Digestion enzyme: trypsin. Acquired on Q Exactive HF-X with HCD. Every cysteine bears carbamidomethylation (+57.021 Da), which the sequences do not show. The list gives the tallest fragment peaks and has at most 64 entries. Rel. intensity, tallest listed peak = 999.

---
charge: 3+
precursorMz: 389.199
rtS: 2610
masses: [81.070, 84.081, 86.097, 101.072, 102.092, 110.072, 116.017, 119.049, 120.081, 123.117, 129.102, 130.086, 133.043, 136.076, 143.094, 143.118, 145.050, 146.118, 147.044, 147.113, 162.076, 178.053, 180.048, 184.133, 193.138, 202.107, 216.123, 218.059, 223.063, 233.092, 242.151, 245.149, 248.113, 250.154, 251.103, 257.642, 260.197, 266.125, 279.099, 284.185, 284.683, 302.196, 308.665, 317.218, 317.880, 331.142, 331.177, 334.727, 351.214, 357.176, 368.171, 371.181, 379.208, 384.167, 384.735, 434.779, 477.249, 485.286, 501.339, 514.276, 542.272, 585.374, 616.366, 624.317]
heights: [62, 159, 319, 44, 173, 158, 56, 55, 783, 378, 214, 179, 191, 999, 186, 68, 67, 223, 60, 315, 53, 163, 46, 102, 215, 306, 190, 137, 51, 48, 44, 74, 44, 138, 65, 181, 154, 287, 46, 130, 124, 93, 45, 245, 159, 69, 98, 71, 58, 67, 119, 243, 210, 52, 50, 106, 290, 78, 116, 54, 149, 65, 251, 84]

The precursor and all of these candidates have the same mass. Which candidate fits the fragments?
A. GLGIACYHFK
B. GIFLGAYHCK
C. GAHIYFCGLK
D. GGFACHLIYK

Select C (GAHIYFCGLK).

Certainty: almost certain, 99%
Interpreted peaks:
m/z 147.11: y1
m/z 260.20: y2
m/z 317.22: y3
m/z 477.25: y4
m/z 624.32: y5
m/z 266.13: b3
m/z 379.21: b4
m/z 542.27: b5
m/z 129.10: y1-H2O
m/z 130.09: y1-NH3
m/z 248.11: b3-H2O
m/z 101.07: a2
m/z 351.21: a4
m/z 514.28: a5
m/z 218.06: int. CG
m/z 331.14: int. CGL
m/z 84.08: Imm-K-NH3
m/z 86.10: Imm-L/I
m/z 110.07: Imm-H
m/z 120.08: Imm-F
m/z 133.04: Imm-C(cam)
m/z 136.08: Imm-Y